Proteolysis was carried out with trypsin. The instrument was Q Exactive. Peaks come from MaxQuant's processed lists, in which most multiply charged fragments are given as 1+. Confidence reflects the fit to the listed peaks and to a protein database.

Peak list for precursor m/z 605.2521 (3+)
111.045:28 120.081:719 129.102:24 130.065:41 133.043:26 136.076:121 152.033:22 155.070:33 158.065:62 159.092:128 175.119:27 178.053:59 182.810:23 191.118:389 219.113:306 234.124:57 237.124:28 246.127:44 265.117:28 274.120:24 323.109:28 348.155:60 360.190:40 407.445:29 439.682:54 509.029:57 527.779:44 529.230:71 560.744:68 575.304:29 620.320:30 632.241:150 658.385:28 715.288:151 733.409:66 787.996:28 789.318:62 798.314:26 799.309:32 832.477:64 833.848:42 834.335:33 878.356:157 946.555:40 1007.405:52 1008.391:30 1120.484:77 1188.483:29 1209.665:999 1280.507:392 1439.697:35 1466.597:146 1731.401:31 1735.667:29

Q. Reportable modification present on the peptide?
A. Affirmative: carbamidomethylation on C5 and carbamidomethylation on C13.

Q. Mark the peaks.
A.
175.119 y1
529.230 y4
265.117 y4^2+
715.288 y6
878.356 y7
439.682 y7^2+
1007.405 y8
1120.484 y9
560.744 y9^2+
1280.507 y10
1466.597 y11
798.314 y12^2+
833.848 y13^2+
219.113 b2
348.155 b3
632.241 y10-NH3^2+
789.318 y12-H2O^2+
191.118 a2
246.127 internal-C[+57.0215]L-CO
274.120 internal-C[+57.0215]L
120.081 imm F
133.043 imm C(cam)
136.076 imm Y
159.092 imm W

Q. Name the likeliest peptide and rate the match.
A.
#1 FAEWC[+57.0215]LEYGEHGC[+57.0215]R, very strong

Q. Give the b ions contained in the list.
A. b2 and b3.

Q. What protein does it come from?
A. Glutathione S-transferase LANCL1 (LANCL1, O43813), residues 351 to 364.

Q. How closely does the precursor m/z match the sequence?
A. That is an error of -0.2 ppm, since the calculated m/z is 605.2522.

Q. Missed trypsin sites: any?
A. The peptide contains none.